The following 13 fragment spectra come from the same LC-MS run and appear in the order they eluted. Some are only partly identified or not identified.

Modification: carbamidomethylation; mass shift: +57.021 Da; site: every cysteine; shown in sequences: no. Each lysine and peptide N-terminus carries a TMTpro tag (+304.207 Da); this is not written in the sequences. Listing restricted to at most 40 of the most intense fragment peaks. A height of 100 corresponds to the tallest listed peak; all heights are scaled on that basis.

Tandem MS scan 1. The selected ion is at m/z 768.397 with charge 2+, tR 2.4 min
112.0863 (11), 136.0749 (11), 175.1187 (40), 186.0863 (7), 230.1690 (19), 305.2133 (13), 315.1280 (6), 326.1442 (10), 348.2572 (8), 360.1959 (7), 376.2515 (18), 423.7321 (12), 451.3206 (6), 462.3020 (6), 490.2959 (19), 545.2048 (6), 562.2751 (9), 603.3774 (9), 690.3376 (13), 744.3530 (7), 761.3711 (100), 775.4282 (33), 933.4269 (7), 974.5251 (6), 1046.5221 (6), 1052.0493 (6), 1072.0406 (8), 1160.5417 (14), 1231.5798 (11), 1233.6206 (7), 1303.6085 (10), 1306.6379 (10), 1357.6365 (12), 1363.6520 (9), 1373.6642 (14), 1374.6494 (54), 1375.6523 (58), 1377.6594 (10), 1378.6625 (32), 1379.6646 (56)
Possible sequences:
1. ANIGDAQAMGQR (prob. 99%)
PTMs: only the fixed ones
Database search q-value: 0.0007
Observed mass: 1534.779 Da
Assignments: {"112.0863": "immonium R-NH3", "175.1187": "y1", "186.0863": "internal GQ", "305.2133": "whole tag", "315.1280": "internal DAQ", "348.2572": "a1", "360.1959": "y3", "376.2515": "b1", "462.3020": "a2", "490.2959": "b2", "562.2751": "y5", "603.3774": "b3", "690.3376": "y6", "744.3530": "y7-NH3", "761.3711": "y7", "775.4282": "b5", "933.4269": "y9", "974.5251": "b7", "1160.5417": "y11", "1233.6206": "b10"}

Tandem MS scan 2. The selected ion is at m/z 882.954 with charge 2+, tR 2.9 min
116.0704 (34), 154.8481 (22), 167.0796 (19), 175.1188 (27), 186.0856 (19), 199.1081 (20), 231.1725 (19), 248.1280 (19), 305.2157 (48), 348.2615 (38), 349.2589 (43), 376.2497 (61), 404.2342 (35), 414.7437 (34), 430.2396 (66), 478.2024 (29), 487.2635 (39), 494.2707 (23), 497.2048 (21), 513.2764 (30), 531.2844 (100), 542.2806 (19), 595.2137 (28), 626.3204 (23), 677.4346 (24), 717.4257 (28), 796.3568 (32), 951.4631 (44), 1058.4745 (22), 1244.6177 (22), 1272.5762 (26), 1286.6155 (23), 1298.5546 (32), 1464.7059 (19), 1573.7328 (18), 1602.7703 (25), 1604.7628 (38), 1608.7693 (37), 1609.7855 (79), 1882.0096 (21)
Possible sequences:
1. AVQNVGNMDTPASR with an M+1 precursor (prob. 85%)
PTMs: only the fixed ones
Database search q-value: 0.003
Observed mass: 1763.893 Da (M+1 peak)
Assignments: {"175.1188": "y1", "305.2157": "whole tag", "376.2497": "b1", "430.2396": "y4", "513.2764": "y5-H2O", "531.2844": "y5", "717.4257": "b4", "1272.5762": "y12-NH3"}

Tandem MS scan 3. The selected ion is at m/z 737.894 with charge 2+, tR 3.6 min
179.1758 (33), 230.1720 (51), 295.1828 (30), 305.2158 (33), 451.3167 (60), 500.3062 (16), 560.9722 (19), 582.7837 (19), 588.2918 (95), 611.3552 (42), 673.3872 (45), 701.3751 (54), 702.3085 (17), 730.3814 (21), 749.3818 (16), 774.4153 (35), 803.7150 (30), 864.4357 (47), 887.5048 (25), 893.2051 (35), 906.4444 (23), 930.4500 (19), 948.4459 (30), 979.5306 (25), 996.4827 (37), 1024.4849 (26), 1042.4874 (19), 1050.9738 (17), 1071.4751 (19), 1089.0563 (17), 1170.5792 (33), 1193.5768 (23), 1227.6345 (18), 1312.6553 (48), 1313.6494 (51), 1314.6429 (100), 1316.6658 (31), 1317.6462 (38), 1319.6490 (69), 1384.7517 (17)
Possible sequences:
1. D(-h2o)GEIYCK (prob. 55%)
2. DGE(-h2o)IYCK (prob. 30%)
Observed mass: 1473.773 Da
Assignments under the best match: {"305.2158": "whole tag", "451.3167": "y1", "588.2918": "b3", "611.3552": "y2", "673.3872": "a4", "701.3751": "b4", "774.4153": "y3", "864.4357": "b5", "887.5048": "y4", "996.4827": "a6", "1024.4849": "b6"}

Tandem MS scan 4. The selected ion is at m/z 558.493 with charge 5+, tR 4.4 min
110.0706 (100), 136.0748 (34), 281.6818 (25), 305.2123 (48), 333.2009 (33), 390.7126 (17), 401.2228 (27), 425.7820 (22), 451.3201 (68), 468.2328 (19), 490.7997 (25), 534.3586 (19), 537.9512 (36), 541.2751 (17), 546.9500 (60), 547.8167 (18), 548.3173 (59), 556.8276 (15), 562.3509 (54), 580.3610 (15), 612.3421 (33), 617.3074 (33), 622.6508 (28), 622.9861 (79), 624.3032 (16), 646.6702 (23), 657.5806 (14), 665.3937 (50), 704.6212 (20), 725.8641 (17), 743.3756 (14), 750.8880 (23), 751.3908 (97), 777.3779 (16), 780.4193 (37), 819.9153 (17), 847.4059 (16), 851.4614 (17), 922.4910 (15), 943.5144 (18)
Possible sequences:
1. NKEDQYDHLDAADMT(-h2o)K (prob. 90%)
PTMs: dehydration on T15
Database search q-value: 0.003
Observed mass: 2787.429 Da
Assignments: {"110.0706": "immonium H", "136.0748": "immonium Y", "305.2123": "whole tag", "333.2009": "y3(2+)", "390.7126": "y4(2+)", "451.3201": "y1", "468.2328": "y10(3+)", "490.7997": "b3(2+)", "534.3586": "y2", "546.9500": "b8(3+)", "548.3173": "b4(2+)", "562.3509": "internal KE", "612.3421": "b5(2+)", "622.9861": "b10(3+)", "646.6702": "b11(3+)", "665.3937": "y3", "751.3908": "b7(2+)", "780.4193": "y4", "819.9153": "b8(2+)", "847.4059": "y12(2+)", "851.4614": "y5", "922.4910": "y6"}

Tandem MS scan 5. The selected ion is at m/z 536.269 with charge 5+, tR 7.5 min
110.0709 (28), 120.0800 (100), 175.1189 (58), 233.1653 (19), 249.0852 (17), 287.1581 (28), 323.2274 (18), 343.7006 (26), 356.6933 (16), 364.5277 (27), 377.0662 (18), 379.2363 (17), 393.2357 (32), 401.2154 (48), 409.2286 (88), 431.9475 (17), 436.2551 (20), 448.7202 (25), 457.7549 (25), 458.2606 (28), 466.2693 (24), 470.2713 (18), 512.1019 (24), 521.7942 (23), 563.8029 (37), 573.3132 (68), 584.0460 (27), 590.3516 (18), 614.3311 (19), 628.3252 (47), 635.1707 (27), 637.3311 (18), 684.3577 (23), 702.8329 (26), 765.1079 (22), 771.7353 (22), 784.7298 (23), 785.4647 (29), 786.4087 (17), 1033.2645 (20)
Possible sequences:
1. MHIVEQTEFIDDQTFQPHR with an M+2 precursor (prob. 98%)
PTMs: only the fixed ones
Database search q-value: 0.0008
Observed mass: 2676.309 Da (M+2 peak)
Assignments: {"110.0709": "immonium H", "120.0800": "immonium F", "175.1189": "y1", "287.1581": "b2(2+)", "343.7006": "b3(2+)", "393.2357": "b4(2+)", "409.2286": "y3", "436.2551": "b1", "448.7202": "y7-NH3(2+)", "457.7549": "b5(2+)", "458.2606": "b5(2+) M+1", "521.7942": "b6(2+)", "563.8029": "b7-NH3(2+)", "573.3132": "b2", "628.3252": "b8-NH3(2+)", "684.3577": "y5", "785.4647": "b4"}

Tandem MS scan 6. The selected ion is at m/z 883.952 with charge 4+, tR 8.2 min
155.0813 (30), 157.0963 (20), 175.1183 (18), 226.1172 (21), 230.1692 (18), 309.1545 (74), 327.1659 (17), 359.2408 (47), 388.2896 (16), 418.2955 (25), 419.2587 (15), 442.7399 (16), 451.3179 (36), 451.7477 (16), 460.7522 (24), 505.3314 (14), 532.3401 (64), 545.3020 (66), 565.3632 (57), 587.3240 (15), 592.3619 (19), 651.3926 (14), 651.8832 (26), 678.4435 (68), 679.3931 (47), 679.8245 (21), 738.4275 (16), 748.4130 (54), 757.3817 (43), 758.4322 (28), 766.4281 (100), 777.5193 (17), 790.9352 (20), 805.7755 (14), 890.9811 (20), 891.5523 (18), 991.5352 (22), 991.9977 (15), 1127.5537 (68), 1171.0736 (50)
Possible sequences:
1. LSSSSPGATVSPSSSDAEYDKLPDADLAR with an M+1 precursor (prob. 99%)
PTMs: only the fixed ones
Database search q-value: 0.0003
Observed mass: 3531.779 Da (M+1 peak)
Assignments: {"155.0813": "internal PG", "175.1183": "y1", "226.1172": "internal PGA", "327.1659": "internal PGAT", "359.2408": "y3", "418.2955": "b1", "505.3314": "b2", "545.3020": "y5", "592.3619": "b3", "651.8832": "y9(2+)", "679.3931": "b4", "738.4275": "a5", "748.4130": "b5-H2O", "757.3817": "y7", "766.4281": "b5", "790.9352": "y11(2+)", "890.9811": "y13(2+)", "991.5352": "b8", "991.9977": "y15(2+)", "1127.5537": "y18(2+)", "1171.0736": "y19(2+)"}

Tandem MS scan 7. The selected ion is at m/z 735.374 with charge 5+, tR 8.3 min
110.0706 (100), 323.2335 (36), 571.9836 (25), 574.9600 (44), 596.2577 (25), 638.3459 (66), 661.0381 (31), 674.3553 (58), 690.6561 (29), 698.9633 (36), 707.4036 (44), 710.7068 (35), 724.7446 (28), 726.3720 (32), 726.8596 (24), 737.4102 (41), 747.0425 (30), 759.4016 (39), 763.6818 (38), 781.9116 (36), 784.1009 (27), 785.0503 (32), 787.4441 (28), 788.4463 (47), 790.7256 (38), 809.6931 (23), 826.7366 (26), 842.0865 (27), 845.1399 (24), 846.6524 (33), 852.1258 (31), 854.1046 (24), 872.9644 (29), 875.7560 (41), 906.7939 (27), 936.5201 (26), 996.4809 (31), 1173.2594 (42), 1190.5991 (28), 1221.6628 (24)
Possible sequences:
1. DFAVLEDHTLAHSLQEQEIEHHLASNVQR with an M+2 precursor (prob. 50%)
Observed mass: 3671.834 Da (M+2 peak)
Assignments: {"110.0706": "immonium H", "638.3459": "b3", "674.3553": "y6", "737.4102": "b4", "747.0425": "b17(3+)", "787.4441": "y7", "788.4463": "y7 M+1", "1190.5991": "y10"}

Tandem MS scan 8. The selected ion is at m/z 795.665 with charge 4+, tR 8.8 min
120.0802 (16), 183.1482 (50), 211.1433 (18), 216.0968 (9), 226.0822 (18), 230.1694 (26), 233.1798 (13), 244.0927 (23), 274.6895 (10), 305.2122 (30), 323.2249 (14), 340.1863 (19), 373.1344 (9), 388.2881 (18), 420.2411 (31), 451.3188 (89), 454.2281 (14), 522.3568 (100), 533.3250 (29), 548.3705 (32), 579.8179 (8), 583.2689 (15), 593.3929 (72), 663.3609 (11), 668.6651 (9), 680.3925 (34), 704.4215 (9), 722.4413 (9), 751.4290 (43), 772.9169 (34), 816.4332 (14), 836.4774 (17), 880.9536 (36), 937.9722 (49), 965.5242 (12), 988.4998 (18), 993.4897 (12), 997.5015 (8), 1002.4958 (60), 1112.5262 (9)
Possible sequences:
1. DIFAMDDKSENEPIENEAAK with an M+1 precursor (prob. 99%)
PTMs: only the fixed ones
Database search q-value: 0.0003
Observed mass: 3178.631 Da (M+1 peak)
Assignments: {"120.0802": "immonium F", "183.1482": "internal PI-CO", "211.1433": "internal PI", "216.0968": "internal EN-CO", "226.0822": "internal EN-H2O", "244.0927": "internal EN", "305.2122": "whole tag", "340.1863": "internal EPI", "373.1344": "internal ENE", "420.2411": "b1", "451.3188": "y1", "454.2281": "internal NEPI", "522.3568": "y2", "533.3250": "b2", "579.8179": "y8-NH3(2+)", "583.2689": "internal PIENE", "593.3929": "y3", "663.3609": "internal DDK", "680.3925": "b3", "704.4215": "y4-H2O", "722.4413": "y4", "751.4290": "b4", "772.9169": "b8(2+)", "816.4332": "b9(2+)", "836.4774": "y5", "880.9536": "b10(2+)", "937.9722": "b11(2+)", "965.5242": "y6", "993.4897": "b12-H2O(2+)", "997.5015": "b6", "1002.4958": "b12(2+)", "1112.5262": "b7"}

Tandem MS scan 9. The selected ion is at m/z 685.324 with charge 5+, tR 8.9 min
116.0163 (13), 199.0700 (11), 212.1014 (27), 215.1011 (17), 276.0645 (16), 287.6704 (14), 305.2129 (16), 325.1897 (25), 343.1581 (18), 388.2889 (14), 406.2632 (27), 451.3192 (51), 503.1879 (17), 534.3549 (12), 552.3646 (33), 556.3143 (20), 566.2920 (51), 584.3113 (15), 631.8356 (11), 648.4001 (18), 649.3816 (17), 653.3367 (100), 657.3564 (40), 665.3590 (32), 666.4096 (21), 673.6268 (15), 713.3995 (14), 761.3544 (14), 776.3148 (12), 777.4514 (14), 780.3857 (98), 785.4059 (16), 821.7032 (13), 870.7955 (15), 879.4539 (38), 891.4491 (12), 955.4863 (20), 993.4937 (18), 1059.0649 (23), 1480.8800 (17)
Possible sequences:
1. TCVDVNECDLNPNICLSGTCENTK with an M+1 precursor (prob. 90%)
PTMs: only the fixed ones
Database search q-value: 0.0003
Observed mass: 3421.584 Da (M+1 peak)
Assignments: {"212.1014": "internal NP", "215.1011": "internal VD", "276.0645": "internal CD", "305.2129": "whole tag", "343.1581": "internal VNE", "406.2632": "b1", "451.3192": "y1", "503.1879": "internal VNEC", "534.3549": "y2-H2O", "552.3646": "y2", "566.2920": "b2", "648.4001": "y3-H2O", "649.3816": "y3-NH3", "665.3590": "b3", "666.4096": "y3", "780.3857": "b4", "879.4539": "b5", "955.4863": "y5", "993.4937": "b6"}

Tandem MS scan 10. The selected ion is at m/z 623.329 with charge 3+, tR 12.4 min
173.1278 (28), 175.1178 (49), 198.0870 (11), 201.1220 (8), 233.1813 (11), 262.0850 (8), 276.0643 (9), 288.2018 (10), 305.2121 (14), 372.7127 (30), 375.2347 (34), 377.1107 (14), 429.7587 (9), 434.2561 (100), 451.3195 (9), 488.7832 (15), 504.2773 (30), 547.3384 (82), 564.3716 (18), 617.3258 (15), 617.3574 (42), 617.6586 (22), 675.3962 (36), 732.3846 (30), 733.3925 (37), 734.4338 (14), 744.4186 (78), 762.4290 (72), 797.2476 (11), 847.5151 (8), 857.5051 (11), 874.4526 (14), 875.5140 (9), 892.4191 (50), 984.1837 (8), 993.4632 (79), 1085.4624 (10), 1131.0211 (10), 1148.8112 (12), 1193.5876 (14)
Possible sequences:
1. Q(deam)LQSLTCDLESLR (prob. 99%)
PTMs: deamidation on Q1
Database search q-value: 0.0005
Observed mass: 1866.965 Da
Assignments: {"173.1278": "internal SL-CO", "175.1178": "y1", "201.1220": "internal SL", "262.0850": "internal TC", "276.0643": "internal CD", "288.2018": "y2", "305.2121": "whole tag", "375.2347": "y3", "377.1107": "internal TCD", "434.2561": "b1", "504.2773": "y4", "547.3384": "b2", "617.3258": "p-H2O(3+)", "617.3574": "y5", "617.6586": "p-NH3(3+)", "675.3962": "b3", "732.3846": "y6", "734.4338": "a4", "744.4186": "b4-H2O", "762.4290": "b4", "847.5151": "a5", "857.5051": "b5-H2O", "875.5140": "b5", "892.4191": "y7", "993.4632": "y8", "1193.5876": "y10"}

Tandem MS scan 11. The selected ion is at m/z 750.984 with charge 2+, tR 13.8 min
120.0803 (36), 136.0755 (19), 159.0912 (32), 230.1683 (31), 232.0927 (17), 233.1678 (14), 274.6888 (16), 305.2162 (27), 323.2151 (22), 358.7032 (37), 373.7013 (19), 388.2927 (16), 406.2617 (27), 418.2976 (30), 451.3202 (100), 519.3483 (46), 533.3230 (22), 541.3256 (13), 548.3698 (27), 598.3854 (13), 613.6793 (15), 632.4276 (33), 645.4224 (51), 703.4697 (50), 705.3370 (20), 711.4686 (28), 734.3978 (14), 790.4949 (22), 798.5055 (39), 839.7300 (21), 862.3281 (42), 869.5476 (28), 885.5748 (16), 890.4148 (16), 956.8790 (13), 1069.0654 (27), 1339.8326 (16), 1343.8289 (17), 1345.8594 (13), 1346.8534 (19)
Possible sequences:
1. TLLASLFK (prob. 99%)
PTMs: only the fixed ones
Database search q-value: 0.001
Observed mass: 1499.953 Da
Specificity: one end was not made by the enzyme
Assignments: {"120.0803": "immonium F", "305.2162": "whole tag", "406.2617": "b1", "451.3202": "y1", "519.3483": "b2", "598.3854": "y2", "632.4276": "b3", "703.4697": "b4", "711.4686": "y3", "790.4949": "b5", "798.5055": "y4", "869.5476": "y5", "885.5748": "b6-H2O"}

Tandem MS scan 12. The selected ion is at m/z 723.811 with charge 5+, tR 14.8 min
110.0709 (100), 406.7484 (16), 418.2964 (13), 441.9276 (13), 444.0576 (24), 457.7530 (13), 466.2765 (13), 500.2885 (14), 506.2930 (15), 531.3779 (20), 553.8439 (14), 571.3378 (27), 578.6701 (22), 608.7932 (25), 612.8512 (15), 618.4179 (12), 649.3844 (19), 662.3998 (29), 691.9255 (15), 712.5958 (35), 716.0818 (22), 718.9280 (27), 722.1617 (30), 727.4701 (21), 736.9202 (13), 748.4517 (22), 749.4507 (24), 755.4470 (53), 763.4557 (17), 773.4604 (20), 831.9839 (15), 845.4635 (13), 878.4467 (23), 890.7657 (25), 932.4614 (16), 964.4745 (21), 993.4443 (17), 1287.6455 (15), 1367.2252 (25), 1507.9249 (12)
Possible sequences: no reliable match
Observed mass: 3614.019 Da

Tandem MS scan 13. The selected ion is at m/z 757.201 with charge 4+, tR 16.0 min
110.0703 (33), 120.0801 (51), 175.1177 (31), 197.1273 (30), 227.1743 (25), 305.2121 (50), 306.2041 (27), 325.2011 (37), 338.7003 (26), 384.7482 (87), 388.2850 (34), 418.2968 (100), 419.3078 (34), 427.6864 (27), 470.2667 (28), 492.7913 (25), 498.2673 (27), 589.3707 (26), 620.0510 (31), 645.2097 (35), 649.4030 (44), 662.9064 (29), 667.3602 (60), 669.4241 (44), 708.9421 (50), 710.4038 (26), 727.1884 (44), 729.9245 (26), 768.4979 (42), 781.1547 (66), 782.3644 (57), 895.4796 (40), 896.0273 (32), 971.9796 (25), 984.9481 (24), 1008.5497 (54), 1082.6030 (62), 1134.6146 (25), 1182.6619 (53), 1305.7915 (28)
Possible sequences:
1. IPPGVFSKLENLLLLDLQHNR with an M+1 precursor (prob. 90%)
PTMs: only the fixed ones
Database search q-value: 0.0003
Observed mass: 3024.775 Da (M+1 peak)
Assignments: {"110.0703": "immonium H", "120.0801": "immonium F", "175.1177": "y1", "305.2121": "whole tag", "418.2968": "b1", "498.2673": "internal PPGVF", "667.3602": "y5", "669.4241": "b4", "708.9421": "b8-H2O(2+)", "768.4979": "b5", "895.4796": "y7", "896.0273": "b11(2+)", "1008.5497": "y8"}

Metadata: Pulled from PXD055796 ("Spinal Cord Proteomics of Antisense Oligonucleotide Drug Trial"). Sample source (organism): Homo sapiens. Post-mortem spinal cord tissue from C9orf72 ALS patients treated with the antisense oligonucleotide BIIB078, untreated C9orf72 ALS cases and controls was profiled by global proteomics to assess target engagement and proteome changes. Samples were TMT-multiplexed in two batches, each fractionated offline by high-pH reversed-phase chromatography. Conditions of this sample: run type: fraction series; material: spinal cord tissue; extract: high-pH reversed-phase peptide fraction; fraction: 62. Proteins were digested with trypsin. Mass spectrometer: Orbitrap Astral. Fragmentation method: HCD.